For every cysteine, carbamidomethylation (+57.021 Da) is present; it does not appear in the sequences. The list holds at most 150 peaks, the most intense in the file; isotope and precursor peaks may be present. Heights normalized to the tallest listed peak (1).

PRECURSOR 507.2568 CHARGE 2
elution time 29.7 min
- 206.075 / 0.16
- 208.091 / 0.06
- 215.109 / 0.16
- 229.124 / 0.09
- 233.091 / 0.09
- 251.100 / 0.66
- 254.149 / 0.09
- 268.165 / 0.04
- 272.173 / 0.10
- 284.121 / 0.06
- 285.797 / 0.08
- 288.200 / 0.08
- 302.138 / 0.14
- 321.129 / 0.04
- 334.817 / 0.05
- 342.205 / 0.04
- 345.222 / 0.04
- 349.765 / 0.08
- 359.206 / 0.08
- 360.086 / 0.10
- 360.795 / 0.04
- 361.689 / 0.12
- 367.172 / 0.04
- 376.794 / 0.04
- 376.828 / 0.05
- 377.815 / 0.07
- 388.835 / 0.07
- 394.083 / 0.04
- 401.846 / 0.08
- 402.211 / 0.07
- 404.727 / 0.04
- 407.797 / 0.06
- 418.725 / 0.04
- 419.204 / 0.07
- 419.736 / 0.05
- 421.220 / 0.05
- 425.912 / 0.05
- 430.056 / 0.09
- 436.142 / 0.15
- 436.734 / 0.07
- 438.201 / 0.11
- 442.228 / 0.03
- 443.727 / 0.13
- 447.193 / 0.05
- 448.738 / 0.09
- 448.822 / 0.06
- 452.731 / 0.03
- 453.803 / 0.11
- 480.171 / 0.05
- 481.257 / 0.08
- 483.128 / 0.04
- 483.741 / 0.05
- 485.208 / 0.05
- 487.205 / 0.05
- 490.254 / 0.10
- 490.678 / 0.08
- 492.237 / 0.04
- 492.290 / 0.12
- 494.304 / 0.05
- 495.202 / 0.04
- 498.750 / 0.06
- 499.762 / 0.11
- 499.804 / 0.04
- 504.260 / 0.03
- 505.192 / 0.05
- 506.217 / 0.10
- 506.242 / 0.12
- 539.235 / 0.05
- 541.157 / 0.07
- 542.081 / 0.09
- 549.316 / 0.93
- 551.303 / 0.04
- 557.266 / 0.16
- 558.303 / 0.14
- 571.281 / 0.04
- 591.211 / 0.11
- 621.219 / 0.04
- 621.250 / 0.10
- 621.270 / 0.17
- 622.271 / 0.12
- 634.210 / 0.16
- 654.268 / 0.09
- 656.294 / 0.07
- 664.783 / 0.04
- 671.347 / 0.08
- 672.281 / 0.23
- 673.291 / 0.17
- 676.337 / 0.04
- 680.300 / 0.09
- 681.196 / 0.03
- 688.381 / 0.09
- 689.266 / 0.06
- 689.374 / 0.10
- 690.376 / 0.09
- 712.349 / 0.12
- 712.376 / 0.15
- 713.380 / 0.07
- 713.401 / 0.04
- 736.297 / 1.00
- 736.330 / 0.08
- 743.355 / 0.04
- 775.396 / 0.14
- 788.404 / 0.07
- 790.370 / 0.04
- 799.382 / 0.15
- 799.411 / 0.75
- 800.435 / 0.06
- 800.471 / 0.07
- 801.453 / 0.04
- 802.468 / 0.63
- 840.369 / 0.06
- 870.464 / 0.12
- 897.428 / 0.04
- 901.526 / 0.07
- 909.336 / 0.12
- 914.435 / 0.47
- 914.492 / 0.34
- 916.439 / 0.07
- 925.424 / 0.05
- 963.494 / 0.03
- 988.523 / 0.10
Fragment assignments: 288.200 (y2+ +LR) | 492.290 (y4+ +GF) | 549.316 (y5+ +G) | 712.376 (y6+ +Y) | 799.411 (y7+ +S) | 914.435 (y8+ +D) | 302.138 (b3+ +VDS) | 284.121 (b3-H2O+) | 447.193 (b4-H2O+) | 498.750 (precursor-NH3++) | 713.380 (y6+ 13C)
Candidate sequences: {"VDSYGGFLR": "very strong"}
Modified residues: none
Precursor error: +1.2 ppm
Protein match: Basement membrane-specific heparan sulfate proteoglycan core protein (Hspg2, Q05793)
Protein positions: 607-615
Organism: Mus musculus

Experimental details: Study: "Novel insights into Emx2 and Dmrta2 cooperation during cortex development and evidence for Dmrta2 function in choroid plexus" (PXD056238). Derived from Mus musculus. RIME immunoprecipitation, on-filter (FASP) digestion with trypsin, nanoUHPLC C18 column 75 um x 25 cm, 200 nl/min, timsTOF Pro PASEF acquisition. The protease used was trypsin. Acquisition was done on timsTOF Pro.